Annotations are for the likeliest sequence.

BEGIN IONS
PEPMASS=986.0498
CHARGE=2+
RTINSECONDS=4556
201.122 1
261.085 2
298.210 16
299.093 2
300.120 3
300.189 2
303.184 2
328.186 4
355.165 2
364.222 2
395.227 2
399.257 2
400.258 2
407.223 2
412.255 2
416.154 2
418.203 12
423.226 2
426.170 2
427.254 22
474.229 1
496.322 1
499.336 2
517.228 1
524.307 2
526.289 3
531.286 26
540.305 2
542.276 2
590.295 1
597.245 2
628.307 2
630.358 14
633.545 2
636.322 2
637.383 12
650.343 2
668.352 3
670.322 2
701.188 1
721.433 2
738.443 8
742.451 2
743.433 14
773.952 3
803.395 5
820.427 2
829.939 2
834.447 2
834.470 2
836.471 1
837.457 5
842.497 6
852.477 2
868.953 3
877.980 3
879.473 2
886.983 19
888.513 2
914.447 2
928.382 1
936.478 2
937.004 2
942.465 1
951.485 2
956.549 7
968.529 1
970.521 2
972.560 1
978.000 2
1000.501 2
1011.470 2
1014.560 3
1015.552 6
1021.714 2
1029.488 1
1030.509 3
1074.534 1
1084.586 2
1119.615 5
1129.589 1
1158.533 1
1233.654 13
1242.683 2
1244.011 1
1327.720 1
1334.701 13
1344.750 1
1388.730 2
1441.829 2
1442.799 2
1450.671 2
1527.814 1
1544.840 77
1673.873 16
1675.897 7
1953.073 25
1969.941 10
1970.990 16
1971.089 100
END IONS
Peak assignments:
- 418.203: y3
- 531.286: y4
- 630.358: y5
- 743.433: y6
- 842.497: y7
- 956.549: y8
- 1119.615: y9
- 1233.654: y10
- 1334.701: y11
- 1544.840: y13
- 1673.873: y14
- 837.457: y14++
- 886.983: y15++
- 298.210: b3
- 427.254: b4
- 524.307: b5
- 637.383: b6
- 738.443: b7
- 852.477: b8
- 1015.552: b9
- 1129.589: b10
- 1527.814: y13-NH3
- 877.980: y15-H2O++
- 834.470: b8-H2O
- 399.257: a4
- 1971.089: parent
- 328.186: VVE internal
Proposed peptides:
  VVVEPLTNYNVLVLDQR 99%
PTMs: none | Formula: C89H147N23O27 | Calculated monoisotopic mass: 1970.0837 Da | Error: +0.7 ppm | Matched intensity: 69% | From protein: Carbohydrate family 9 binding domain-like (SAMN05444388_101140, A0A1M5FWE4) | Protein positions: 386-402

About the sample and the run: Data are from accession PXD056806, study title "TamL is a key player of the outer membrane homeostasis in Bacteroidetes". This sample is of Flavobacterium johnsoniae origin. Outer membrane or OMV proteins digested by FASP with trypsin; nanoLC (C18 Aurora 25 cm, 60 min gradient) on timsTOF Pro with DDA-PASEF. The sample: medium: CYE medium. The sample was digested using trypsin. Run on timsTOF Pro.